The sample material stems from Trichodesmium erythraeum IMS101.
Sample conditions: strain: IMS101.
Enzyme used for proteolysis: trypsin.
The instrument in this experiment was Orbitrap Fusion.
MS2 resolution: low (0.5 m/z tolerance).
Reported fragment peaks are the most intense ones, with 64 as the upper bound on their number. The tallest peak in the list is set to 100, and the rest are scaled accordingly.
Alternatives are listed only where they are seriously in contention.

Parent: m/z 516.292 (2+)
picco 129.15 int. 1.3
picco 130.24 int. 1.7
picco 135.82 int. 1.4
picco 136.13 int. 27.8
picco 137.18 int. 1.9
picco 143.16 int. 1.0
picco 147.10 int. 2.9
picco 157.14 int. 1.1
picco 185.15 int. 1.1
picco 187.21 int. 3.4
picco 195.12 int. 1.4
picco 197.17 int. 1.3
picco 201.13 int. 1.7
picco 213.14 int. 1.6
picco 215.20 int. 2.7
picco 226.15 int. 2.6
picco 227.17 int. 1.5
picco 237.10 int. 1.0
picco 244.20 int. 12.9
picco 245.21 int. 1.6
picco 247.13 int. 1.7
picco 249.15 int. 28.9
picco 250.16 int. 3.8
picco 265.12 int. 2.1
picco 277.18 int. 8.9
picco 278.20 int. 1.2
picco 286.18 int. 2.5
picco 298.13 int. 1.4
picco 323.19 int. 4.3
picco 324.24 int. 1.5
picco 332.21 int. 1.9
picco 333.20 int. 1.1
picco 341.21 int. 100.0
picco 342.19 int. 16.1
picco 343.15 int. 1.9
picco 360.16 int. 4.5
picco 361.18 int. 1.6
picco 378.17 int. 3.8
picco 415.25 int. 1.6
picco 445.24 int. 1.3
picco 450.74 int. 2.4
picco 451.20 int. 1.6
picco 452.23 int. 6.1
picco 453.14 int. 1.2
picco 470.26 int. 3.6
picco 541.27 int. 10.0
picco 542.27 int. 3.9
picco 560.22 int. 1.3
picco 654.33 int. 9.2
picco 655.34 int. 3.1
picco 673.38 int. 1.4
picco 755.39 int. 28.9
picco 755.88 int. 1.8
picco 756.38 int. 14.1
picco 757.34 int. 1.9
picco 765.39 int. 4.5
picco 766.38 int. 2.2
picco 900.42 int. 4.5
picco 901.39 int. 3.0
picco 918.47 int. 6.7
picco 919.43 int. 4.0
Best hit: IYTLAEPPK [0.99]
Mods: none
Formula: C49H78N10O14
Explained intensity: 74%
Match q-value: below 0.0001
Protein: Polyamine aminopropyltransferase (speE, Q117N7)
Location: 297-305
Species: Trichodesmium erythraeum
Order not shown by the fragments: none
Assignments: 136.13 is immonium Y, 147.10 is y1, 226.15 is y2-H2O, 244.20 is y2, 249.15 is a2, 277.18 is b2, 323.19 is y3-H2O, 341.21 is y3, 360.16 is b3-H2O, 378.17 is b3, 450.74 is y8-H2O 2+, 452.23 is y4-H2O, 453.14 is y4-H2O M+1, 470.26 is y4, 541.27 is y5, 542.27 is y5 M+1, 654.33 is y6, 655.34 is y6 M+1, 755.39 is y7, 900.42 is y8-H2O, 918.47 is y8, 919.43 is y8 M+1